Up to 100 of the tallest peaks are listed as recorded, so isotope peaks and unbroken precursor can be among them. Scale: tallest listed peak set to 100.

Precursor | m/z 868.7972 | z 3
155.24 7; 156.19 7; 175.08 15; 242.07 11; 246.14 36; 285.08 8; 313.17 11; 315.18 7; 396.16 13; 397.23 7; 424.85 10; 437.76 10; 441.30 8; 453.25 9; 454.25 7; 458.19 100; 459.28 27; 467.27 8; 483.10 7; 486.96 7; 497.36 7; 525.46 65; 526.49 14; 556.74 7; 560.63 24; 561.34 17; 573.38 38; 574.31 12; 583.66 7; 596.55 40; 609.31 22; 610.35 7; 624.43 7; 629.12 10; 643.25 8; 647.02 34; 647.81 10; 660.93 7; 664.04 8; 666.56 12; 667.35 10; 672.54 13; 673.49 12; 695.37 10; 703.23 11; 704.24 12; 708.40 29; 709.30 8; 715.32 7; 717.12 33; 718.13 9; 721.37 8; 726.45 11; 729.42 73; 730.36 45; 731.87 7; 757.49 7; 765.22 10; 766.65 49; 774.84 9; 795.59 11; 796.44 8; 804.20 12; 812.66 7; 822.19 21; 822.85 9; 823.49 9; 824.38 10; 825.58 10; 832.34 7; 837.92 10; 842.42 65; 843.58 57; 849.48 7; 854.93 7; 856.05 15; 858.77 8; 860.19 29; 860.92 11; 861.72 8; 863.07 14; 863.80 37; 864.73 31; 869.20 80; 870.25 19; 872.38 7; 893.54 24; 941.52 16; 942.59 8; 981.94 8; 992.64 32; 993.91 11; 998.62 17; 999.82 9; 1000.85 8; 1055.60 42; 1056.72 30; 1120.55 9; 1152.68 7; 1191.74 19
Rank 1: AAGPVGGVVGGAVGAATGTVGGVLGVDPDAR - near certain
Mods: none
Calculated monoisotopic mass: 2603.3667 Da
Share of listed intensity explained: 56%
Protein match: Carboxylesterase (KEC54_12470, A0A1P8QUP8)
Residues: 40-70
Species: Methylorubrum extorquens
Observed mass: 2603.370 Da
Order not shown by the fragments: A1-V5, G7-V8, G11-A12, G18-V20, G25-V26, P28-D29
Annotated peaks: 175.08 y1, 246.14 y2, 396.16 b5, 441.30 y4-17, 453.25 b6, 458.19 y4, 459.28 y4 iso1, 525.46 b14(2+), 573.38 y5, 574.31 y5 iso1, 596.55 b16(2+), 609.31 b8, 610.35 b8 iso1, 647.02 b17(2+), 666.56 b18-18(2+), 708.40 b9, 709.30 b9 iso1, 717.12 b19-18(2+), 729.42 y7, 730.36 y7 iso1, 765.22 b10, 766.65 b20-18(2+), 804.20 b21(2+), 823.49 b22-18(2+), 824.38 y8-18, 832.34 b22(2+), 842.42 y8, 863.07 precursor-18(3+), 893.54 b12, 941.52 y9, 942.59 y9 iso1, 992.64 b13, 998.62 y10 or y23(2+), 1055.60 y11, 1056.72 y11 iso1, 1120.55 b15, 1191.74 b16

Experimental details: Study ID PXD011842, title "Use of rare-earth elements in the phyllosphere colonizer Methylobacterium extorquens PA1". In terms of species, the sample is from Methylorubrum extorquens PA1. Sample conditions: strain: PA1; material: bacterial cells; setting: in planta (Arabidopsis thaliana phyllosphere). Peptides were generated by digestion with trypsin. How were the spectra acquired? On Orbitrap Fusion, using HCD. Fragment tolerance: 0.5 m/z.